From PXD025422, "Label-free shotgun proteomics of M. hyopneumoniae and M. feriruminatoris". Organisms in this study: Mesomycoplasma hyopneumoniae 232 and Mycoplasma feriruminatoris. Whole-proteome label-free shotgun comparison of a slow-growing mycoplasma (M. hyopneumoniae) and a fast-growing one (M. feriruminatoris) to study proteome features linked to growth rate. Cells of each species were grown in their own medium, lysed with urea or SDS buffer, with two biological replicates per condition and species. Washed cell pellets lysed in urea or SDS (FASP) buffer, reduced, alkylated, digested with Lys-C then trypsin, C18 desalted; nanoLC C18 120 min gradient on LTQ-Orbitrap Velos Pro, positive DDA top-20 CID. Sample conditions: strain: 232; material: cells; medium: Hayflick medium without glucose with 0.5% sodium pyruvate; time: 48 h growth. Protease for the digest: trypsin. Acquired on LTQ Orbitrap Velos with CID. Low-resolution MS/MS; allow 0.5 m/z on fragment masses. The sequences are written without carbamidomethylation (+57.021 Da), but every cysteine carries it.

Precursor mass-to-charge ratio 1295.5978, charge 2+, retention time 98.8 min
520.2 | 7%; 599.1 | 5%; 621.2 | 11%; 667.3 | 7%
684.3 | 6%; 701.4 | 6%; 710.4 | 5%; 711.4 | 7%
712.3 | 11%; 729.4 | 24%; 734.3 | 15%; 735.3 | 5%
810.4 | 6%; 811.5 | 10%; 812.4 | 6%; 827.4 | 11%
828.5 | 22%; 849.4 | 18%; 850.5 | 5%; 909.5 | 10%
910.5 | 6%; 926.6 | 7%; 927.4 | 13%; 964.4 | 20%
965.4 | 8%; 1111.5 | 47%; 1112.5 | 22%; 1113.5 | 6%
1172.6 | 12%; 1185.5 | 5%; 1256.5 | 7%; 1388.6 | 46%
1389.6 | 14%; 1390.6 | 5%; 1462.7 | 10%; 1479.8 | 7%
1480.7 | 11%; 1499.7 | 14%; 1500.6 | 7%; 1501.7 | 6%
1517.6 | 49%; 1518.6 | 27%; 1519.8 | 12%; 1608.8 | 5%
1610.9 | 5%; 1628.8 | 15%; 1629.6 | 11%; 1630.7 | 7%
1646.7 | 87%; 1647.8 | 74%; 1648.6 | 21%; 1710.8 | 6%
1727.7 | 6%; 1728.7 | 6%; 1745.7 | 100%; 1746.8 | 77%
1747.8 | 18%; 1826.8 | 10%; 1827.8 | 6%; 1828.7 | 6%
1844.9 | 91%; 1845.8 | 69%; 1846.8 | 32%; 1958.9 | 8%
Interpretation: VFNTNGIVVEENYFDDLTDEEK
Certainty: very high
Not ruled out: none
PTMs: none; Molecular formula: C114H168N26O43; Error: +2.0 ppm; Cleavages seen: 12 of 21; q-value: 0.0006; Order taken from the database: V1-F2, N3-I7, N12-Y13, D19-K22
Fragment assignments: [(1745.7, "y14"), (1844.9, "y15"), (1646.7, "y13"), (1746.8, "y14 13C"), (1647.8, "y13 13C"), (1845.8, "y15 13C"), (1517.6, "y12"), (1111.5, "y9"), (1388.6, "y11"), (1518.6, "y12 13C"), (729.4, "b7-NH3"), (1112.5, "y9 13C"), (828.5, "b8-NH3"), (964.4, "y8"), (849.4, "y7"), (734.3, "y6"), (1499.7, "y12-H2O"), (1389.6, "y11 13C"), (927.4, "b9-NH3"), (1172.6, "y20^2"), (621.2, "y5"), (827.4, "b8-H2O"), (1462.7, "b13-NH3"), (1826.8, "y15-H2O"), (965.4, "y8 13C"), (1256.5, "y10-H2O"), (1479.8, "b13"), (520.2, "y4"), (926.6, "b9-H2O"), (1727.7, "y14-H2O"), (1608.8, "b14-H2O"), (735.3, "y6 13C"), (850.5, "y7 13C"), (1185.5, "b11-NH3")]